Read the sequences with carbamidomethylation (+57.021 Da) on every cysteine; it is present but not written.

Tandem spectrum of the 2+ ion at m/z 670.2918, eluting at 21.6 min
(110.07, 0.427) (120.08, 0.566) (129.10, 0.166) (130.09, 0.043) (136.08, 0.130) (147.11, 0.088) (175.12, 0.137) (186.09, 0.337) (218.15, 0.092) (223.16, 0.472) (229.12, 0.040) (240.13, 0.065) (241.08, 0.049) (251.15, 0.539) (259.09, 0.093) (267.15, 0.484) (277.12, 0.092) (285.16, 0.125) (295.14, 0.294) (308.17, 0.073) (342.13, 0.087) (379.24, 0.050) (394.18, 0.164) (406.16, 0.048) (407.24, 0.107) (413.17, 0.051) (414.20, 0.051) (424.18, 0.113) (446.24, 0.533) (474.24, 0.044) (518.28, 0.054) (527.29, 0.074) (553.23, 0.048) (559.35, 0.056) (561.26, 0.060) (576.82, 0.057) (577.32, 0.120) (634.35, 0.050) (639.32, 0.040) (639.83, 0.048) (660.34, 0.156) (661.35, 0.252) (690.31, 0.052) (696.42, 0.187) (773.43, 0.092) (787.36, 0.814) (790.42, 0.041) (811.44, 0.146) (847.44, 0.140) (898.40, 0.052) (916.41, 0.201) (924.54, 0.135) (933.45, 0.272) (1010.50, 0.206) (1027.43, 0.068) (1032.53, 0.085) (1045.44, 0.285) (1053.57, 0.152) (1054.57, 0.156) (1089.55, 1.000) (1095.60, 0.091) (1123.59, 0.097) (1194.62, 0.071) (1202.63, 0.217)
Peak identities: y1 +R = 175.12, y4 +PSS = 446.24, y5 +D = 561.26, y6 +E = 690.31, y7 +P = 787.36, y7^2+ = 394.18, y8 +E = 916.41, y9 +E = 1045.44, b2 +FF = 295.14, b4 +EE = 553.23, y8-H2O = 898.40, y9-H2O = 1027.43, a2 = 267.15, PED internal = 342.13, FEE internal = 406.16, imm. F = 120.08
First choice: FFEEPEDPSSR
Assignment confidence: confident
PTMs: none; Error: -2.8 ppm; Share of listed intensity explained: 35%; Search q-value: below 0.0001; Organism: Homo sapiens; Observed mass: 1338.569 Da; Residues whose order the peaks leave open: P8-S10

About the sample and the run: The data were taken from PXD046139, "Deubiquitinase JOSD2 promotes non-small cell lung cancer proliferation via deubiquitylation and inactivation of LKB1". Taxonomy: Homo sapiens. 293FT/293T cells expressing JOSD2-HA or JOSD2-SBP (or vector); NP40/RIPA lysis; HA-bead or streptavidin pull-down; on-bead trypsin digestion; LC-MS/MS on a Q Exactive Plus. Sample conditions: material: cell lysate affinity pull-down. The proteins had been digested by trypsin. The measurements used Q Exactive Plus as the mass spectrometer and HCD for fragmentation.